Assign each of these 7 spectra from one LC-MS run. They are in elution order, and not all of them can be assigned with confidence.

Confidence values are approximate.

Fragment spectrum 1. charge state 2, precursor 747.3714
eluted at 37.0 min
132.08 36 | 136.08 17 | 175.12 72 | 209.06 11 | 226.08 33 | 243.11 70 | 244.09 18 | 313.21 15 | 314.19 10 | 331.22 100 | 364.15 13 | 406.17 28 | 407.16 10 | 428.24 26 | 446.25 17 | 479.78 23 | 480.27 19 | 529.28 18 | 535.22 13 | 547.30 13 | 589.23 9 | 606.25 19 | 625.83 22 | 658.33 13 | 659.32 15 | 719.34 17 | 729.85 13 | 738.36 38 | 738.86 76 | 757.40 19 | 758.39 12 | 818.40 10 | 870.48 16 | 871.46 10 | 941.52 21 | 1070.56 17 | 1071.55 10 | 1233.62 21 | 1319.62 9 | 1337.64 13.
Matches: {"NQYEALVETN(deam)RR": "95%"}
Interpreted peaks:
imm(Y) 136.08
y1 175.12
b2-NH3 226.08
b2 243.11
y2-H2O 313.21
y2-NH3 314.19
y2 331.22
YEA internal 364.15
b3 406.17
y3-H2O 428.24
y3 446.25
y8++ 480.27
y4-H2O 529.28
b4 535.22
y4 547.30
b5-NH3 589.23
b5 606.25
y5-H2O 658.33
y5-NH3 659.32
b6 719.34
p-H2O++ 738.36
p-NH3++ 738.86
y6-H2O 757.40
y6-NH3 758.39
b7 818.40
y7-H2O 870.48
y7-NH3 871.46
y8-H2O 941.52
y9-H2O 1070.56
y9-NH3 1071.55
y10-H2O 1233.62
b11 1319.62

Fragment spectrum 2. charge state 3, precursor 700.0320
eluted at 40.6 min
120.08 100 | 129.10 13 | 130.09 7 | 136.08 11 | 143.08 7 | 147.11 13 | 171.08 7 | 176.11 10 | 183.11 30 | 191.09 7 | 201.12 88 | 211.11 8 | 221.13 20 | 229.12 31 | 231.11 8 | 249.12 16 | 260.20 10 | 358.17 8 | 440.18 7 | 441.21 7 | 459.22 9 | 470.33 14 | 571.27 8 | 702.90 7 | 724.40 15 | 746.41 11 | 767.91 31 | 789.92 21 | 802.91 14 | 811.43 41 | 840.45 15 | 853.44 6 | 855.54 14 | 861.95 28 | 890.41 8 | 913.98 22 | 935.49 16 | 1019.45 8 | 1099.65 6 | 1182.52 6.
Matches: {"EVFTSSSSSSSR(cit)QTRPILK": "70%", "EVFTSSSSSSSRQ(deam)TRPILK": "10%", "EVFTSSSSSSSRQTR(cit)PILK": "5%"}
The site of the modification is ambiguous.
Interpreted peaks (best match):
imm(F) 120.08
y1-H2O 129.10
y1-NH3 130.09
y1 147.11
a2 201.12
b2-H2O 211.11
FT-CO internal 221.13
b2 229.12
FT-H2O internal 231.11
FT internal 249.12
y2 260.20
b3-H2O 358.17
b4-H2O 459.22
y4 470.33
y13++ 724.40
y14++ 767.91
y15-NH3++ 802.91
y15++ 811.43
y16-NH3++ 853.44
y7 855.54
y16++ 861.95
y17++ 935.49
y9 1099.65

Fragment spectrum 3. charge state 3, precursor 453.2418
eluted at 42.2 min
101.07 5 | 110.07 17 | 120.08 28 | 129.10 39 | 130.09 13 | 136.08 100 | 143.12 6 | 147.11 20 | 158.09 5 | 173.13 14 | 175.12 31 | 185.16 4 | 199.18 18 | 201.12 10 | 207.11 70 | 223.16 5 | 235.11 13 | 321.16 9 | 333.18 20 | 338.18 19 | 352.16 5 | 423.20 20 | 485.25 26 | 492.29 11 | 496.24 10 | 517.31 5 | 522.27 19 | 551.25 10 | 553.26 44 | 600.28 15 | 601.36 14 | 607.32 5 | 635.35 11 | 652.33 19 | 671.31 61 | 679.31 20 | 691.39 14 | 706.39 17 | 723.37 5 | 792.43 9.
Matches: {"VN(deam)HAVLAVGYGEK": "95%"}
Interpreted peaks:
imm(H) 110.07
y1-H2O 129.10
y1-NH3 130.09
imm(Y) 136.08
y1 147.11
y3 333.18
b3 352.16
b4 423.20
y4 496.24
b5 522.27
y5 553.26
b6 635.35
y6 652.33
b7 706.39
y7 723.37

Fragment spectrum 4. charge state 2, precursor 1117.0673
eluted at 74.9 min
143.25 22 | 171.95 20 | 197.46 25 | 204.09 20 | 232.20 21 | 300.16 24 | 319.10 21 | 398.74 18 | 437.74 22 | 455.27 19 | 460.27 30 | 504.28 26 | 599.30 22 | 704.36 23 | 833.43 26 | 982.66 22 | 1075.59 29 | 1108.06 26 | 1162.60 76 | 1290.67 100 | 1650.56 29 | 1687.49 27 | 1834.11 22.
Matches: {"EVATNSELVQSGK(cam)SEISELR": "40%"}
Interpreted peaks:
b3 300.16
y4 504.28
y7 833.43
y9 1075.59
p-H2O++ 1108.06
y10 1162.60
y11 1290.67

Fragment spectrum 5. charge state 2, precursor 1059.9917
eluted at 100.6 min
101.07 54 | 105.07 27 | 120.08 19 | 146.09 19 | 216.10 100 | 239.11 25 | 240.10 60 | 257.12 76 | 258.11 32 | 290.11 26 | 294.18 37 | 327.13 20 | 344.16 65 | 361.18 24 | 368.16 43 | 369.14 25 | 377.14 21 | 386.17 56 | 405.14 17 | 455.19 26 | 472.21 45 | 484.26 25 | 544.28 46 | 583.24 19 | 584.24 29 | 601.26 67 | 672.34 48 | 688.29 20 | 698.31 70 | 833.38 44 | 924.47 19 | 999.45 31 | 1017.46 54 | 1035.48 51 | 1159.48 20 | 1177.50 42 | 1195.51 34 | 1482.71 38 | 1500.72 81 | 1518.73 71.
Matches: {"SQQQEPLLC(cam)P(ox)SYQSYFK": "70%"}
Interpreted peaks:
imm(Q) 101.07
imm(F) 120.08
b2 216.10
QE-H2O internal 240.10
QQ internal 257.12
QE internal 258.11
y2 294.18
b3-NH3 327.13
b3 344.16
QQE-H2O internal 368.16
QQE internal 386.17
b4-NH3 455.19
b4 472.21
PLLC(cam) internal 484.26
y4 544.28
b5-H2O 583.24
b5-NH3 584.24
b5 601.26
y5 672.34
b6 698.31
b8 924.47
y8-H2O 1017.46
y8 1035.48
y9-H2O 1177.50
y9 1195.51
y12-H2O 1500.72
y12 1518.73

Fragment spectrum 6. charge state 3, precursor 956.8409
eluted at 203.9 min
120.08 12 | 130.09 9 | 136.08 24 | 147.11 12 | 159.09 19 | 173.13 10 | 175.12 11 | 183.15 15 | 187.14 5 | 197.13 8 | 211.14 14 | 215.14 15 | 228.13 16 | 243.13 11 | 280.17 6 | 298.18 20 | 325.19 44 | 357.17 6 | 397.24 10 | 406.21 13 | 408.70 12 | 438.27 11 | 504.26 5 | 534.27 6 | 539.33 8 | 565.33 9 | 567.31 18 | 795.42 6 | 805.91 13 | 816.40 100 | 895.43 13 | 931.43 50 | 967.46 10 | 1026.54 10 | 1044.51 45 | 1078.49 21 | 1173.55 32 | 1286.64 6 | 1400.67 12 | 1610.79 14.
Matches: {"ITTVSVNESLLTPLNLEIDPNAQC(cam)VK": "90%"}
Interpreted peaks:
y1-NH3 130.09
y1 147.11
PL-CO internal 183.15
a2 187.14
b2-H2O 197.13
PL internal 211.14
b2 215.14
LN internal 228.13
LE internal 243.13
b3-H2O 298.18
PLN internal 325.19
NLE internal 357.17
b4-H2O 397.24
y3 406.21
y7++ 408.70
PLNL internal 438.27
y4 534.27
PLNLE internal 567.31
y14++ 805.91
y7 816.40
y8 931.43
b10-H2O 1026.54
y9 1044.51
y10 1173.55
y11 1286.64

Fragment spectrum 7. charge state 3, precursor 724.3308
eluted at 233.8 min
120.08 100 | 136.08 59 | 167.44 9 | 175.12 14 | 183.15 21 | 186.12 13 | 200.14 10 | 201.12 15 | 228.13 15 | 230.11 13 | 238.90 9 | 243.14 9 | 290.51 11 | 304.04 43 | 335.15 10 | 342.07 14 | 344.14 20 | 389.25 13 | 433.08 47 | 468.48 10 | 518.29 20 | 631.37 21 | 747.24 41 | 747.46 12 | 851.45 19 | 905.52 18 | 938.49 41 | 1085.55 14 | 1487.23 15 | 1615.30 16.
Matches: {"C(pyrocam)C(cam)ESNLEPLFSGYIETLR": "90%"}
Interpreted peaks:
imm(F) 120.08
imm(Y) 136.08
y1 175.12
y3-H2O++ 186.12
NL-CO internal 200.14
NL internal 228.13
b2 304.04
y3 389.25
b3 433.08
y4 518.29
y5 631.37
b6 747.24
y7 851.45
y8 938.49
y9 1085.55

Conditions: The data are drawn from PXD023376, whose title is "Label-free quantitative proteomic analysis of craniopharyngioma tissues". In terms of species, the sample is from Homo sapiens. Frozen tumor tissue digested with trypsin; label-free nanoLC-MS/MS on Ultimate 3000 RSLC with EASY-Spray C18 50 cm column coupled to Q Exactive Plus, data-dependent top-15 HCD acquisition. Sample conditions: material: tumor tissue; clinical group: adamantinomatous craniopharyngioma. Protease for the digest: trypsin. Acquisition: HCD on Q Exactive Plus.